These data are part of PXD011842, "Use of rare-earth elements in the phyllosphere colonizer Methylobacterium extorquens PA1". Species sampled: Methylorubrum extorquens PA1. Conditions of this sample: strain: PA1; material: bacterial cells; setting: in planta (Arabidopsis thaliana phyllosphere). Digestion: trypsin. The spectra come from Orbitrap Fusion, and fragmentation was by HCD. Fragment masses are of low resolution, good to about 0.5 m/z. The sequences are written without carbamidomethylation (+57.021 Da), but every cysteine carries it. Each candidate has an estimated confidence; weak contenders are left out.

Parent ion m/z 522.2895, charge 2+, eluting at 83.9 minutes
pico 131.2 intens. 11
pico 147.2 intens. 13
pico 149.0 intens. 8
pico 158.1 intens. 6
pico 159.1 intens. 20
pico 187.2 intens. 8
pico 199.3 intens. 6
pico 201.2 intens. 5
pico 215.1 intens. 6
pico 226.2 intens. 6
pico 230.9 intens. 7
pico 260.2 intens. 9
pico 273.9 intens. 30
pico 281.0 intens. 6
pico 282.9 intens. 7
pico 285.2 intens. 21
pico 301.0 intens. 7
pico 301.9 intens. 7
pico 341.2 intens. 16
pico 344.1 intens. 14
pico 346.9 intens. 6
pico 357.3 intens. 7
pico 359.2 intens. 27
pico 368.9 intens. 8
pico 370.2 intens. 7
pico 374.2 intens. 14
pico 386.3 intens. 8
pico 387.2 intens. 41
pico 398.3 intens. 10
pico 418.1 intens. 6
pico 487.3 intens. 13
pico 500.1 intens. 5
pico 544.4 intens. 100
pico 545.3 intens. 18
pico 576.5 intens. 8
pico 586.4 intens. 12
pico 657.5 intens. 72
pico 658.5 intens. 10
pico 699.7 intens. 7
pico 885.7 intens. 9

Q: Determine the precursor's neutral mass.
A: Computed: 1042.564 Da. Method: (m/z − 1.00728) × 2.

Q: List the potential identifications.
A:
  [Carbamyl]-DDLIGINLK - strong, 90%

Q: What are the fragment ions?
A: 131.2 is a1, 147.2 is y1, 159.1 is b1, 260.2 is y2, 273.9 is b2, 357.3 is y3-17, 359.2 is a3, 374.2 is y3, 387.2 is b3, 487.3 is y4, 500.1 is b4, 544.4 is y5, 545.3 is y5 M+1, 657.5 is y6, 658.5 is y6 M+1, 885.7 is y8

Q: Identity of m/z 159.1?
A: Ion: b1. m/z: 159.1. Corresponds to the first residue (D), charge 1+.

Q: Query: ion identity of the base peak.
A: m/z 544.4 is y5: the last 5 residues (GINLK), charge 1+.

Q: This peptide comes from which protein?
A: Malate dehydrogenase (mdh, A9W386), residues 90 to 98.